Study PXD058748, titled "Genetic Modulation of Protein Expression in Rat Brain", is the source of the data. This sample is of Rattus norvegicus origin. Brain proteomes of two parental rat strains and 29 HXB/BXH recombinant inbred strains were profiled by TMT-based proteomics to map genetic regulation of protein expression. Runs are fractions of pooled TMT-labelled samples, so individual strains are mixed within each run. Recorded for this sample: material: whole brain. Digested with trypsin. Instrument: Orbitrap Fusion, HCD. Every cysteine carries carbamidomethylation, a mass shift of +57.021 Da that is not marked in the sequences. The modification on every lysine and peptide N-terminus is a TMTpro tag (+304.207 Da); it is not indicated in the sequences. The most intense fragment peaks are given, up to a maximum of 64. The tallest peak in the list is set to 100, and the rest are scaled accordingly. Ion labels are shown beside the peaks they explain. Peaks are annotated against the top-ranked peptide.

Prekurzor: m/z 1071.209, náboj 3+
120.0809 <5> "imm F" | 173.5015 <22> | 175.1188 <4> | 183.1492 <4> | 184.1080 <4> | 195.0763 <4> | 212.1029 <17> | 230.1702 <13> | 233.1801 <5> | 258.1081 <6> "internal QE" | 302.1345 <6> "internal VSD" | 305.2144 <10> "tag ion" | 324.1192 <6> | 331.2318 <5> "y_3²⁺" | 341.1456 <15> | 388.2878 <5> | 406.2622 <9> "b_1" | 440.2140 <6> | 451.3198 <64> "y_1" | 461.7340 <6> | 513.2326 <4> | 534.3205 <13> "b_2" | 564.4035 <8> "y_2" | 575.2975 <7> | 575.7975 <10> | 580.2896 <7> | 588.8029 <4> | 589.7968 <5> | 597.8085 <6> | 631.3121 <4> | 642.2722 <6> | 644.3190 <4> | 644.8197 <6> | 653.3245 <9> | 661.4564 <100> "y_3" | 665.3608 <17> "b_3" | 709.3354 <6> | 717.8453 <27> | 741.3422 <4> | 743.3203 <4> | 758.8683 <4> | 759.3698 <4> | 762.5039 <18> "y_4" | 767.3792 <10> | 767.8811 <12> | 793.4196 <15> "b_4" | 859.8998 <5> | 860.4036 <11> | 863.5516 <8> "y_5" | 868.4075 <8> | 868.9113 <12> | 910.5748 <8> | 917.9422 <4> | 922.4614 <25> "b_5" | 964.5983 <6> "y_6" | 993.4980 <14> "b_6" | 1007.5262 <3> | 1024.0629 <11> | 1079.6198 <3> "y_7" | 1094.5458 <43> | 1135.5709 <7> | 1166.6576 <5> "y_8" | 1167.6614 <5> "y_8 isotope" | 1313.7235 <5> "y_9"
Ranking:
* TQMQEAM(ox)TQEVSDVFSDTTTPIK | very high
PTMs: oxidation on M7
Monoisotopic mass: 3210.5921 Da
Share of listed intensity explained: 49%
Bonds covered: 15 of 22
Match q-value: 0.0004
Protein: Vinculin (Vcl, P85972)
Protein positions: 585-607
Measured neutral mass: 3210.605 Da
Residues the ladder does not order: M7-V14